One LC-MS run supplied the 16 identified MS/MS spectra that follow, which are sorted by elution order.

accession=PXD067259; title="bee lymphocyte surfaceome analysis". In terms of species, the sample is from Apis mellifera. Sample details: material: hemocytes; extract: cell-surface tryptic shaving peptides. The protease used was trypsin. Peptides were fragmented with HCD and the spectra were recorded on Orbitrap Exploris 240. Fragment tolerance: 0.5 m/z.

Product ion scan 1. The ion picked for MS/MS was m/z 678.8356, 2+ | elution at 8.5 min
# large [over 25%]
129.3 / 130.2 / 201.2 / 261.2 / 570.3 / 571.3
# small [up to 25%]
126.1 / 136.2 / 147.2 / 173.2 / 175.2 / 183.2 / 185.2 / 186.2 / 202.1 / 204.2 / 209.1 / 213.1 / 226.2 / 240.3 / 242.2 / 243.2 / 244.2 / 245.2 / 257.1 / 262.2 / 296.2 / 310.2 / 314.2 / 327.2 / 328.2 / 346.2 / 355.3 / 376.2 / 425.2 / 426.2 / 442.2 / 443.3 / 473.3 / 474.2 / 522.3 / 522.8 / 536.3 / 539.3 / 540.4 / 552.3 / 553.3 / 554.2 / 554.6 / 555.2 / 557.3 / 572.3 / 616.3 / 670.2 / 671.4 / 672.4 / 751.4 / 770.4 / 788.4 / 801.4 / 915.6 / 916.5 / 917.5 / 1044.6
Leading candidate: EALKDETPPDNK (confidence 99%)
Precursor error: -0.2 ppm
Matched intensity: 52%
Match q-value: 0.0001
Observed mass: 1355.657 Da
Annotated peaks: 129.3: y1-18; 147.2: y1; 173.2: a2; 183.2: b2-18; 201.2: b2; 244.2: y2-17; 261.2: y2; 296.2: b3-18; 314.2: b3; 327.2: y6-18^2; 376.2: y3; 442.2: b4; 473.3: y4; 522.3: y9^2; 539.3: b5-18; 540.4: b5-17; 552.3: y5-18; 553.3: y5-17; 554.2: y5-17 13C; 557.3: b5; 570.3: y5; 671.4: y6; 770.4: b7-17; 915.6: y8

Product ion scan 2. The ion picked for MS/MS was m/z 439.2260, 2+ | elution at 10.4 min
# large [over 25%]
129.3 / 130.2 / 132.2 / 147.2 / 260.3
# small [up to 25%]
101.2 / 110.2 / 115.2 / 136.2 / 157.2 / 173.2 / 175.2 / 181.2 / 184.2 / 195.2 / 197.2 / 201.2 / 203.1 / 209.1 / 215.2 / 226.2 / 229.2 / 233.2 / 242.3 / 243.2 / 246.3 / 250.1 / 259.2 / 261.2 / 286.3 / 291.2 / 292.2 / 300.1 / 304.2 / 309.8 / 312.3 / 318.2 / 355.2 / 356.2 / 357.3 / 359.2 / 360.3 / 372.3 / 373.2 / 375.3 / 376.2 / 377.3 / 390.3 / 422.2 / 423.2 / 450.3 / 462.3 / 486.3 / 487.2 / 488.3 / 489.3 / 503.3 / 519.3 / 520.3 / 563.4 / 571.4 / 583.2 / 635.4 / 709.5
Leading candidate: NQM[+15.9949]IDIK (confidence 99%)
Precursor error: -0.1 ppm
Matched intensity: 44%
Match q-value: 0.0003
Observed mass: 876.437 Da
Annotated peaks: 129.3: y1-18; 147.2: y1; 215.2: a2; 226.2: b2-17; 242.3: y2-18; 243.2: b2; 260.3: y2; 357.3: y3-18; 372.3: b3-18; 373.2: b3-17; 375.3: y3; 390.3: b3; 486.3: b4-17; 488.3: y4; 489.3: y4 13C; 503.3: b4; 635.4: y5

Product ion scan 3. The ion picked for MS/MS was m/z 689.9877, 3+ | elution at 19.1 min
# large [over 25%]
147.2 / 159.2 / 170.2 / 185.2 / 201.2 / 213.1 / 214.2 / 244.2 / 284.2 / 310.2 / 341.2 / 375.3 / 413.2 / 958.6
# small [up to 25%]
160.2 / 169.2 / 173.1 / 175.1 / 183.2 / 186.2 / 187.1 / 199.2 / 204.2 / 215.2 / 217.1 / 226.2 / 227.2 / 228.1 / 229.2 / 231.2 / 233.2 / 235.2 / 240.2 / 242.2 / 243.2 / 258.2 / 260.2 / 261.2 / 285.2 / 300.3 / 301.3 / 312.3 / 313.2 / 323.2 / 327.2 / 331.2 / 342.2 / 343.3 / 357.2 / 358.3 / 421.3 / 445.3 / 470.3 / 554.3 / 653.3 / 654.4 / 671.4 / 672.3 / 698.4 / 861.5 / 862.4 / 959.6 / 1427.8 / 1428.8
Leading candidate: WNPDKPDEKPYMQEYK (confidence 99%)
Precursor error: +0.2 ppm
Matched intensity: 30%
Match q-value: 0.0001
Observed mass: 2066.941 Da
Annotated peaks: 147.2: y1; 159.2: imm W; 284.2: b2-17 or y4^2; 301.3: b2; 310.2: y2; 421.3: y3-18; 698.4: y5; 861.5: y6; 958.6: y7; 959.6: y7 13C; 1427.8: y11; 1428.8: y11 13C

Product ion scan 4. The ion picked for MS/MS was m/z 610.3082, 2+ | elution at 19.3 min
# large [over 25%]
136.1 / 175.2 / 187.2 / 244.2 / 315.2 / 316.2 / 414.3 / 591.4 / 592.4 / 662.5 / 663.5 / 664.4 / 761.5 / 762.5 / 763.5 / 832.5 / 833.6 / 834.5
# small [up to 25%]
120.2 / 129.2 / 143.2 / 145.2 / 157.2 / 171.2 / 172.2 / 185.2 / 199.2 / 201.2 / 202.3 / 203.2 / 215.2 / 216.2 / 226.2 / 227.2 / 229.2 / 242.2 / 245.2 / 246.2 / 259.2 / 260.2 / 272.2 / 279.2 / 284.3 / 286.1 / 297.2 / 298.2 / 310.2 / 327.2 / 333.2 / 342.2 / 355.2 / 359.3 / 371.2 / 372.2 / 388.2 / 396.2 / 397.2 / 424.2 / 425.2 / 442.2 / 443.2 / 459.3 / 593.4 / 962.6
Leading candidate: SGNEAVATMIAR (confidence 99%)
Precursor error: -0.7 ppm
Matched intensity: 27%
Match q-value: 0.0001
Observed mass: 1218.602 Da
Annotated peaks: 145.2: b2; 157.2: y1-18; 175.2: y1; 229.2: y2-17; 242.2: b3-17; 246.2: y2; 259.2: b3; 359.3: y3; 371.2: b4-17; 388.2: b4; 442.2: b5-17; 459.3: b5; 591.4: y5; 662.5: y6; 761.5: y7; 832.5: y8

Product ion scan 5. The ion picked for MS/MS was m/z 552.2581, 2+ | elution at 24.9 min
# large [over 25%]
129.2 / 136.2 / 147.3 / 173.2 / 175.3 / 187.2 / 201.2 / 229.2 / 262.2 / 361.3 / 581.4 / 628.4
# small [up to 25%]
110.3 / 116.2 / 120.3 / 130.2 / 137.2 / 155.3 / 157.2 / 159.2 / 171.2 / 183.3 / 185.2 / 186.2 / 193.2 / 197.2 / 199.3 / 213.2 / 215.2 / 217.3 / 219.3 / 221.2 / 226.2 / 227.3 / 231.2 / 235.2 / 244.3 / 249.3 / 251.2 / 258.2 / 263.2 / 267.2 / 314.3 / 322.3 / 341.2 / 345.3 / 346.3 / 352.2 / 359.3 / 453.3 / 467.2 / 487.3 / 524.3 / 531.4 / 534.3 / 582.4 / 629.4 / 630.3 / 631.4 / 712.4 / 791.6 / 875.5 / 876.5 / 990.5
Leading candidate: IDYMGYVDK (confidence 99%)
Precursor error: +1.0 ppm
Matched intensity: 33%
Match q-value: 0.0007
Observed mass: 1102.502 Da
Annotated peaks: 136.2: imm Y; 147.3: y1; 201.2: a2; 229.2: b2; 244.3: y2-18; 262.2: y2; 361.3: y3; 524.3: y4; 581.4: y5; 582.4: y5 13C; 712.4: y6; 875.5: y7; 876.5: y7 13C; 990.5: y8

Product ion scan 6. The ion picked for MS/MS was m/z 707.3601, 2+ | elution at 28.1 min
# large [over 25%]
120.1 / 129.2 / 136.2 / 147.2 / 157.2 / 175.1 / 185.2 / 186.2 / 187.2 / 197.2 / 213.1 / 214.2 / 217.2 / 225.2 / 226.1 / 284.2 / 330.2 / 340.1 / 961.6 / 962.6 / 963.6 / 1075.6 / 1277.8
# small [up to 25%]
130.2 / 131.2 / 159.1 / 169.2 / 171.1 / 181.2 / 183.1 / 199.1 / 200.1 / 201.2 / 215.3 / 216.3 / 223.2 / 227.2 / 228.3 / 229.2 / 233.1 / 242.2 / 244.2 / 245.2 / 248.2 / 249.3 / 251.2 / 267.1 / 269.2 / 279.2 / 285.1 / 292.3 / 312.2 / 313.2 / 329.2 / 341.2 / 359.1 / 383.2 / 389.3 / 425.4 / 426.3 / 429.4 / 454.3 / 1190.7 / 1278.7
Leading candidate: HSDLPQFESVVR (confidence 90%)
Precursor error: +0.6 ppm
Matched intensity: 16%
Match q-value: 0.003
Observed mass: 1412.706 Da
Annotated peaks: 120.1: imm F; 157.2: y1-18; 175.1: y1; 197.2: a2; 225.2: b2; 312.2: a3; 340.1: b3; 425.4: a4; 961.6: y8

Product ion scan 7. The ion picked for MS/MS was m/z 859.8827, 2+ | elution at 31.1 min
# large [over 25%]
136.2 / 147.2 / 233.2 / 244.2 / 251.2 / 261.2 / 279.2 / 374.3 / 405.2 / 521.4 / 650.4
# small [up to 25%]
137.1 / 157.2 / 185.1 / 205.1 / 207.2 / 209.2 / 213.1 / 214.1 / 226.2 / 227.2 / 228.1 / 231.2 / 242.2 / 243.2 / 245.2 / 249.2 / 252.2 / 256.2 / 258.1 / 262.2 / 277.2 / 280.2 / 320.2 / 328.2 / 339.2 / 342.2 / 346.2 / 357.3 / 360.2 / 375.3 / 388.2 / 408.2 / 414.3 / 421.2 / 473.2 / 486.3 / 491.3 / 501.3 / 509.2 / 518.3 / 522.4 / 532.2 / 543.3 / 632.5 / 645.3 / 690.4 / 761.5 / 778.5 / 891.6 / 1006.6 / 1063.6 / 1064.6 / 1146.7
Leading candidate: YDETM[+15.9949]GDIQEFINK (confidence 99%)
Precursor error: +0.2 ppm
Matched intensity: 47%
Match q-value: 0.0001
Observed mass: 1717.751 Da
Annotated peaks: 147.2: y1; 243.2: y2-18; 244.2: y2-17; 251.2: a2; 261.2: y2; 279.2: b2; 357.3: y3-17; 374.3: y3; 375.3: y3 13C; 408.2: b3; 491.3: b4-18; 509.2: b4; 521.4: y4; 522.4: y4 13C; 650.4: y5; 761.5: y6-17; 778.5: y6; 891.6: y7; 1006.6: y8; 1063.6: y9; 1064.6: y9 13C

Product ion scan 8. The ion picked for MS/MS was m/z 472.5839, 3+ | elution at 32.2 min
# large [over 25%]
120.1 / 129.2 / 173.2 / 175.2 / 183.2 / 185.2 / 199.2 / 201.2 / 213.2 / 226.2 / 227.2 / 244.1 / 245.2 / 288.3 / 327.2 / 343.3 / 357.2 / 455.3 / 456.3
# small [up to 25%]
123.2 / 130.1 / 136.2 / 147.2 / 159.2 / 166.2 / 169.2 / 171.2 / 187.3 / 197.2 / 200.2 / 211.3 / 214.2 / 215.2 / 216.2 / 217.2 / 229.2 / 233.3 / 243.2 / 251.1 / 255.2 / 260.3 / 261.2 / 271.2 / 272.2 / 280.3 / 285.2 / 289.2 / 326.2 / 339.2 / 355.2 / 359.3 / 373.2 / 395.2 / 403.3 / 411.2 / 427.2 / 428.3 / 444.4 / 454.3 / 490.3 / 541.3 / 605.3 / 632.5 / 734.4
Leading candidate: IVNEILEDSDLR (confidence 99%)
Precursor error: -0.4 ppm
Matched intensity: 26%
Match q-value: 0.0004
Observed mass: 1414.730 Da
Annotated peaks: 175.2: y1; 185.2: a2; 213.2: b2; 271.2: y2-17; 288.3: y2; 327.2: b3; 403.3: y3; 456.3: b4; 490.3: y4; 541.3: a5; 605.3: y5; 734.4: y6

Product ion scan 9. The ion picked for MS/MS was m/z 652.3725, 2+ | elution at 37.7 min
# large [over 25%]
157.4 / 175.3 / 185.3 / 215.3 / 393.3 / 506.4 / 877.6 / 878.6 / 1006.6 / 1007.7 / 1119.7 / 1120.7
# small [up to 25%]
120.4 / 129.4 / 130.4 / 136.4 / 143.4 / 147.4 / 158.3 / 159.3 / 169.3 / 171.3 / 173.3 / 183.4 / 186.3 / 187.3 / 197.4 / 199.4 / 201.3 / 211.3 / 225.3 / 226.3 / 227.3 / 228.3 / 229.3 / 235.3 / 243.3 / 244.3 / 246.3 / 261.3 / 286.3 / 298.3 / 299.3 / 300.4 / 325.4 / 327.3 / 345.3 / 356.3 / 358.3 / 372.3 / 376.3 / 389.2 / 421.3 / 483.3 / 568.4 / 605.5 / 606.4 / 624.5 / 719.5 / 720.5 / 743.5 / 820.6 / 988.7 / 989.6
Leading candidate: AILEGTNVIFAR (confidence 99%)
Precursor error: +0.7 ppm
Matched intensity: 56%
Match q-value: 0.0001
Observed mass: 1302.730 Da
Annotated peaks: 157.4: a2 or y1-18; 175.3: y1; 185.3: b2; 246.3: y2; 298.3: b3; 376.3: y3-17; 393.3: y3; 506.4: y4; 605.5: y5; 719.5: y6; 720.5: y6 13C; 820.6: y7; 877.6: y8; 878.6: y8 13C; 988.7: y9-18; 1006.6: y9; 1007.7: y9 13C; 1119.7: y10; 1120.7: y10 13C

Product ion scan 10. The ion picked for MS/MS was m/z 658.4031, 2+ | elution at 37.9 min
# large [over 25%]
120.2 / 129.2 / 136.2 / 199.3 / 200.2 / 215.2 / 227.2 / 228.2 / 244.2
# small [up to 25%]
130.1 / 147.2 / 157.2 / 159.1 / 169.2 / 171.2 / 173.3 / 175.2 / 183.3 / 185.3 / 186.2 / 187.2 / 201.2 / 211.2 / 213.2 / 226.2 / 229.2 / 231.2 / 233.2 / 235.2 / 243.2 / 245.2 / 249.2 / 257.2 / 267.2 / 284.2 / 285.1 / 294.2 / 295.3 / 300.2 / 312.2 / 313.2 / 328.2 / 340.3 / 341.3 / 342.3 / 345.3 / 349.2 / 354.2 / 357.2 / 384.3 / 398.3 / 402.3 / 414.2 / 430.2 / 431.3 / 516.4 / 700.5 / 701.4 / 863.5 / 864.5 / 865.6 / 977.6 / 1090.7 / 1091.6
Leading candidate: IIILYGQIGTPK (confidence 99%)
Precursor error: +0.4 ppm
Matched intensity: 37%
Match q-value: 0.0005
Observed mass: 1314.792 Da
Annotated peaks: 129.2: y1-18; 136.2: imm Y; 147.2: y1; 199.3: a2; 226.2: y2-18; 227.2: b2; 244.2: y2; 312.2: a3; 328.2: y3-17; 340.3: b3; 345.3: y3; 384.3: y4-18; 402.3: y4; 700.5: y7; 863.5: y8

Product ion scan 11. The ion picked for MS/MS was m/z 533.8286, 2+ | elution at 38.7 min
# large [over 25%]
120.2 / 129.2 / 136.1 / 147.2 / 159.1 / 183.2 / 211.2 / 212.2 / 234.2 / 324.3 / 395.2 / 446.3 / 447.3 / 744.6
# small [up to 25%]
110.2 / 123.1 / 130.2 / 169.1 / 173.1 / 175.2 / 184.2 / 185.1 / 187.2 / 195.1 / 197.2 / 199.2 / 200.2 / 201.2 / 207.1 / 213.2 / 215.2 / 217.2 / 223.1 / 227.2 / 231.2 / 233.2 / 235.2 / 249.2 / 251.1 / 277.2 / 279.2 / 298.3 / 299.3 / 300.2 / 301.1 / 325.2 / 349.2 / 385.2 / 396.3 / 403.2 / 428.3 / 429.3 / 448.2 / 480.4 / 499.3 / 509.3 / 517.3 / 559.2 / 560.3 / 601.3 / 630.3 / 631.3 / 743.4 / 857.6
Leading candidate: LPLLALPDSK (confidence 99%)
Precursor error: -0.7 ppm
Matched intensity: 37%
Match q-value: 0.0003
Observed mass: 1065.643 Da
Annotated peaks: 129.2: y1-18; 147.2: y1; 183.2: a2; 211.2: b2; 217.2: y2-17; 234.2: y2; 324.3: b3; 349.2: y3; 428.3: y4-18; 429.3: y4-17 or y8^2; 446.3: y4; 559.2: y5; 630.3: y6; 743.4: y7

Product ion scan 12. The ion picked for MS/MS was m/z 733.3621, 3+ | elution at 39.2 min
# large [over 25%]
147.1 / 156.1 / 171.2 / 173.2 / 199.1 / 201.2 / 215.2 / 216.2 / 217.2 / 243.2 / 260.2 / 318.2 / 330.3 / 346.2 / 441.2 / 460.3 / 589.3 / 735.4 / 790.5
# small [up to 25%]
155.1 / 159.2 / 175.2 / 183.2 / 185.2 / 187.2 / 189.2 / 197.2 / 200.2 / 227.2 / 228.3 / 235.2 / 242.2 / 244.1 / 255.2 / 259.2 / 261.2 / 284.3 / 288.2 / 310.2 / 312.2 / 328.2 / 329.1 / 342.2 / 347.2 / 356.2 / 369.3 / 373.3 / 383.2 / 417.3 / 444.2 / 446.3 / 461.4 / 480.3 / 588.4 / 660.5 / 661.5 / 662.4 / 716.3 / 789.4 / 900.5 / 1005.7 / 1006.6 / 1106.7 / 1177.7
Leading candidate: LESEEYATVATSQEAESILK (confidence 99%)
Precursor error: +0.3 ppm
Matched intensity: 31%
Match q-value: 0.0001
Observed mass: 2197.064 Da
Annotated peaks: 147.1: y1; 187.2: y3^2; 215.2: a2; 242.2: y2-18; 243.2: b2; 260.2: y2; 312.2: b3-18; 330.3: b3; 373.3: y3; 441.2: b4-18; 460.3: y4; 588.4: b5; 660.5: y6; 789.4: y7; 900.5: y8-17

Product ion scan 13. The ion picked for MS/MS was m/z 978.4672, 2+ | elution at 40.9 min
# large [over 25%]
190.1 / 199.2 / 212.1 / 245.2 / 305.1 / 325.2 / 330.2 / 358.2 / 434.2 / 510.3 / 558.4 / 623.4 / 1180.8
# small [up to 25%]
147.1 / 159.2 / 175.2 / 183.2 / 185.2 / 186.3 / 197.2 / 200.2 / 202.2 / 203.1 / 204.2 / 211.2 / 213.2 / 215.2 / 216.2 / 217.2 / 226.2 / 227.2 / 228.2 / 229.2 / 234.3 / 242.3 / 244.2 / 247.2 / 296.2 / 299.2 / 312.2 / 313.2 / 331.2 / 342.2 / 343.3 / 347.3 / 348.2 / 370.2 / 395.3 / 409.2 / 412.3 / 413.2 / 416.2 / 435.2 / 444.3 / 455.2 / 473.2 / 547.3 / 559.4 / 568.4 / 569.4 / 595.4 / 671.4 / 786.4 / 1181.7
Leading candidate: [+42.0106]-M[+15.9949]DEIDNPPTVDIPNISK (confidence 99%)
Precursor error: +0.2 ppm
Matched intensity: 35%
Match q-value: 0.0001
Observed mass: 1954.920 Da
Annotated peaks: 147.1: y1; 190.1: b1; 216.2: y2-18; 234.3: y2; 305.1: b2; 347.3: y3; 416.2: b3-18; 434.2: b3; 435.2: b3 13C; 444.3: y4-17; 547.3: b4; 558.4: y5; 559.4: y5 13C; 671.4: y6; 786.4: y7; 1180.8: y11; 1181.7: y11 13C

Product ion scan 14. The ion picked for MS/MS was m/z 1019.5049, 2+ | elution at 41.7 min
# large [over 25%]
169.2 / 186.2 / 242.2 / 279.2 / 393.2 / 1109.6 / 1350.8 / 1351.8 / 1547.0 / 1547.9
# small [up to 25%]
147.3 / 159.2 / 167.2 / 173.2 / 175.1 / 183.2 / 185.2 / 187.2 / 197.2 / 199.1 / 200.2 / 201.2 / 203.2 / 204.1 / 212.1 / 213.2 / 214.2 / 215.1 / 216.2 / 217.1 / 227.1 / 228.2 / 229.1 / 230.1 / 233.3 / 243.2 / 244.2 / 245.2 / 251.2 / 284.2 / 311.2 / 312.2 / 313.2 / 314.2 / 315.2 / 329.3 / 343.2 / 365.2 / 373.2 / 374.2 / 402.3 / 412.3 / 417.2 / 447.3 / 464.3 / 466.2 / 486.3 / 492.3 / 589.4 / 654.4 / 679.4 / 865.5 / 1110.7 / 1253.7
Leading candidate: YDNVPVPGSPFSVNVQYR (confidence 99%)
Precursor error: -0.2 ppm
Matched intensity: 47%
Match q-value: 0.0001
Observed mass: 2036.995 Da
Annotated peaks: 175.1: y1; 251.2: a2; 279.2: b2; 365.2: a3; 393.2: b3; 464.3: a4; 466.2: y3; 492.3: b4; 589.4: b5; 679.4: y5; 865.5: y7; 1109.6: y9; 1110.7: y9 13C; 1253.7: y11; 1350.8: y12; 1351.8: y12 13C; 1547.0: y14; 1547.9: y14 13C

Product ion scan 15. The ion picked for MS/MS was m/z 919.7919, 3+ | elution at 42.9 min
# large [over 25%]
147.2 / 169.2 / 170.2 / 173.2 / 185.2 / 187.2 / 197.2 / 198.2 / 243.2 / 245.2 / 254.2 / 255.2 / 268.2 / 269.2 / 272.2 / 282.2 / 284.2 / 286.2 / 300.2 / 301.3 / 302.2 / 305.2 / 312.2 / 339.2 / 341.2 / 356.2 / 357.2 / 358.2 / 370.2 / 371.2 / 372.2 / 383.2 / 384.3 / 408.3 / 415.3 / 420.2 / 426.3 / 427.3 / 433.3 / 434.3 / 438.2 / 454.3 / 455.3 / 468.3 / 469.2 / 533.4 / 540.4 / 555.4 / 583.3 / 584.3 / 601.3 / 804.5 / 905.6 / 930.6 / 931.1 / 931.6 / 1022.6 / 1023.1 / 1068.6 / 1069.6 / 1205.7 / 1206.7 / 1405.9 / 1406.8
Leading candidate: EGIGDEIPSPGSNVTVHYTGTLLDGTK (confidence 99%)
Precursor error: +1.2 ppm
Matched intensity: 40%
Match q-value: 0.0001
Observed mass: 2756.354 Da
Annotated peaks: 147.2: y1; 187.2: b2; 272.2: a3; 282.2: b3-18; 300.2: b3; 305.2: y3; 339.2: b4-18; 357.2: b4; 420.2: y4; 454.3: b5-18; 533.4: y5; 540.4: y15^3; 583.3: b6-18; 601.3: b6; 804.5: y8; 905.6: y9; 930.6: y18^2; 1022.6: y20^2; 1068.6: y10; 1069.6: y10 13C; 1205.7: y11; 1206.7: y11 13C; 1405.9: y13; 1406.8: y13 13C

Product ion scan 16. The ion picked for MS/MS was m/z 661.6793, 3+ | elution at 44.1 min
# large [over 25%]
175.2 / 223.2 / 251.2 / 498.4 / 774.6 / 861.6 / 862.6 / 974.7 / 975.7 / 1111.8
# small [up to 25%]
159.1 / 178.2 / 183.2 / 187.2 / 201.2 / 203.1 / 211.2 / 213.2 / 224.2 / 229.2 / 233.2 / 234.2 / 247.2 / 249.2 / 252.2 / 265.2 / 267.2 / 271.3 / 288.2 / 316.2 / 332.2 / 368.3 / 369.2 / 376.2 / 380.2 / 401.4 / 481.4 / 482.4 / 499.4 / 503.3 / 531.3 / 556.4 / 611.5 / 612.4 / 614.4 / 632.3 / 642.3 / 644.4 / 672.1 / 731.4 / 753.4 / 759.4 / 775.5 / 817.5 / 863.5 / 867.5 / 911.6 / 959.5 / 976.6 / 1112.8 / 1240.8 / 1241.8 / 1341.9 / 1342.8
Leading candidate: YSVEYTEHLSYIPIIR (confidence 99%)
Precursor error: +0.6 ppm
Matched intensity: 72%
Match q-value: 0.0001
Observed mass: 1982.016 Da
Annotated peaks: 175.2: y1; 201.2: y3^2; 223.2: a2; 233.2: b2-18; 251.2: b2; 271.3: y2-17; 288.2: y2; 332.2: b3-18; 401.4: y3; 481.4: y4-17; 482.4: y4-17 13C; 498.4: y4; 499.4: y4 13C; 556.4: y9^2; 611.5: y5; 612.4: y5 13C; 614.4: a5; 642.3: b5; 774.6: y6; 775.5: y6 13C; 817.5: y13^2; 861.6: y7; 862.6: y7 13C; 974.7: y8; 975.7: y8 13C; 1111.8: y9; 1112.8: y9 13C; 1240.8: y10; 1241.8: y10 13C; 1341.9: y11; 1342.8: y11 13C